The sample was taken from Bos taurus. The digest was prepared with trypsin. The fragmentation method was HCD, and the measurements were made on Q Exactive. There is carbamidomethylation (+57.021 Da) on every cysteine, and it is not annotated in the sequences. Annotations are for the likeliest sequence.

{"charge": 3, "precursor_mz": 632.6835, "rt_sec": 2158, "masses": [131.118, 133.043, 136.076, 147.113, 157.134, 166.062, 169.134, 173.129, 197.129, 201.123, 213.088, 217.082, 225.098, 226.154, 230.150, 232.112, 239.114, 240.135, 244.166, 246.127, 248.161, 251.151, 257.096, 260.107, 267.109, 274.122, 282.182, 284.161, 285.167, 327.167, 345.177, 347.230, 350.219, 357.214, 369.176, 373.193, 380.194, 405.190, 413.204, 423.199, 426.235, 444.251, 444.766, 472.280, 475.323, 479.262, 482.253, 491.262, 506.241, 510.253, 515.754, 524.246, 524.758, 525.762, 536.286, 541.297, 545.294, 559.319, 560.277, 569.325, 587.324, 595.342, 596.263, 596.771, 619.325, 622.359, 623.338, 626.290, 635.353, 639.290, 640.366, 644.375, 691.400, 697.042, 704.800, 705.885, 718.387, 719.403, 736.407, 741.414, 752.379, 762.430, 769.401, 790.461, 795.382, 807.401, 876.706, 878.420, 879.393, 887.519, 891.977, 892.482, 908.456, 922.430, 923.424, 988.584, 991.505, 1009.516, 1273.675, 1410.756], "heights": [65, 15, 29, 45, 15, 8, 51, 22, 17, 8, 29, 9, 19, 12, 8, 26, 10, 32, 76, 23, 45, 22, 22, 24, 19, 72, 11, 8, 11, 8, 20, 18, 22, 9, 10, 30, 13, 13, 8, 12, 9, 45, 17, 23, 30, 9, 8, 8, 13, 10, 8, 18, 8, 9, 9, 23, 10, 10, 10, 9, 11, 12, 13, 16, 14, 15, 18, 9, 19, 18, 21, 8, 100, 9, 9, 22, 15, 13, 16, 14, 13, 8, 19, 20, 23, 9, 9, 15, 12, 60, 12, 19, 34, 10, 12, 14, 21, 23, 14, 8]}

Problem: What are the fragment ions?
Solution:
y6+	691.400
b2+	274.122
y8+	887.519
y2+	248.161
y1+	147.113
b7+	908.456
y4+	475.323
b3+	373.193
b8+	1009.516
a2+	246.127
int(PVSEK)	541.297
int(VLH)	350.219
y12++	705.885
int(PVSEKV)	640.366
b8-H2O+	991.505
int(SEK)	345.177
y7+	790.461
y15++ 13C	892.482
b5+	623.338
y3+	347.230
int(HEK[Formyl]T)	524.246
imm(C(cam))	133.043
y9+	988.584
int(HEK[Formyl]-H2O)	405.190
b6+	752.379
int(LHE)	380.194
y15++	891.977
int(HEK[Formyl])	423.199
a5+	595.342
int(CVLH)	510.253
int(LHEK[Formyl])	536.286
int(EKV)	357.214
int(VLHE)	479.262
int(PVS)	284.161
y13++	762.430
int(PVSE)	413.204
int(SEK-H2O)	327.167
y12+	1410.756
y2-H2O+	230.150

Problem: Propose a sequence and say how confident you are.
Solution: LCVLHEK[Formyl]TPVSEKVTK (probable, 90%)

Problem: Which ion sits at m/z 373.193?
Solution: At m/z 373.193 the ion is b3+, which denotes the first 3 residues (LCV), charge 1+.

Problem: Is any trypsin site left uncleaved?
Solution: 1 skipped, after K13.